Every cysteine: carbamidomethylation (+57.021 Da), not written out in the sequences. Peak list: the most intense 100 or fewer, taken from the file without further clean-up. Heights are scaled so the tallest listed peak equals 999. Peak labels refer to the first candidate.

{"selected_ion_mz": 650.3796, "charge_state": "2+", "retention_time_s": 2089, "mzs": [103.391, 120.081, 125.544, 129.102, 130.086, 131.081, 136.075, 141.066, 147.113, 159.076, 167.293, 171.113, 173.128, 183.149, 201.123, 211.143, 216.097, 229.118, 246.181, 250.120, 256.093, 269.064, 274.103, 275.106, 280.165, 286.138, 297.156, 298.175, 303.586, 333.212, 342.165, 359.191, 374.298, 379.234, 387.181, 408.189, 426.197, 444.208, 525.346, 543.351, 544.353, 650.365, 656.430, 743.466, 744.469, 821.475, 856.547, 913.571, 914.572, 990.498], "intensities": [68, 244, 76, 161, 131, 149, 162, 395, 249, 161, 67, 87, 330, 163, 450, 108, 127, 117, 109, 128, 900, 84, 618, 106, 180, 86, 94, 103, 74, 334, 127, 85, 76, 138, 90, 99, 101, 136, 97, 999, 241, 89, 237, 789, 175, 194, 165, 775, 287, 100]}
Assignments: y1 +K 147.11, y2 +V 246.18, y3 +S 333.21, y5 +PI 543.35, y6 +L 656.43, y7 +S 743.47, y8 +I 856.55, y9 +G 913.57, b2 +GT 159.08, b3 +D 274.10, b5 +LG 444.21, y1-H2O 129.10, y1-NH3 130.09, b2-H2O 141.07, b3-H2O 256.09, b5-H2O 426.20, a2 131.08, internal-LG 171.11, internal-IS-CO 173.13, internal-LP-CO 183.15, internal-IS 201.12, internal-LP 211.14, internal-DL 229.12, internal-SLP-H2O 280.17, internal-DLG 286.14, internal-SLP 298.18, b3 13C 275.11, y5 13C 544.35, y7 13C 744.47, y9 13C 914.57
Sequence: GTDLGISLPISVK
Confidence in the match: confident
Chemical formula: C58H102N14O19; Monoisotopic mass: 1298.7446 Da; Mass error: +0.1 ppm; Intensity explained: 80%; Species: Anncaliia algerae

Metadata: Sample organism: Anncaliia algerae. Conditions of this sample: material: purified polar tubes from germinated spores; extract: sequential extract: 2.5% SDS, then 2.5% SDS with 100 mM DTT. Proteolytic enzyme: trypsin. MS/MS on Q Exactive HF, fragmentation by HCD.